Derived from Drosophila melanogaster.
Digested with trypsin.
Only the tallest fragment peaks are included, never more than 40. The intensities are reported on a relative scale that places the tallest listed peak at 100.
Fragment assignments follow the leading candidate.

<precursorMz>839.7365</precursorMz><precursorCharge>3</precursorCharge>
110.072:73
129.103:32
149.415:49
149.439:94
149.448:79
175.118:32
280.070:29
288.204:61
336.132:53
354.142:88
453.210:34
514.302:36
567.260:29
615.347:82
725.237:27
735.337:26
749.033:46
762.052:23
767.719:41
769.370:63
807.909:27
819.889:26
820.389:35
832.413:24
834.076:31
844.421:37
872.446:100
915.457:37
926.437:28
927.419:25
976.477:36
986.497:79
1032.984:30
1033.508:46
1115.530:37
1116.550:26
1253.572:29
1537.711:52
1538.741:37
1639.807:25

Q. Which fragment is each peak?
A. 175.118 y1 +R; 288.204 y2 +I; 514.302 y4 +PE; 615.347 y5 +T; 844.421 y7 +ND; 915.457 y8 +A; 986.497 y9 +A; 1115.530 y10 +E; 1537.711 y14; 769.370 y14(2+); 819.889 y15(2+) +T; 926.437 y17(2+) +NV; 1032.984 y19(2+) +NV; 767.719 y21(3+) +HV; 354.142 b3 +ESH; 453.210 b4 +V; 567.260 b5 +N; 336.132 b3-H2O; 834.076 parent-NH3(3+); 110.072 H immonium; 820.389 y15(2+)+i

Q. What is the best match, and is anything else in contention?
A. ESHVNVNVTPTSHEAANDTPEIR
Estimated confidence: 99%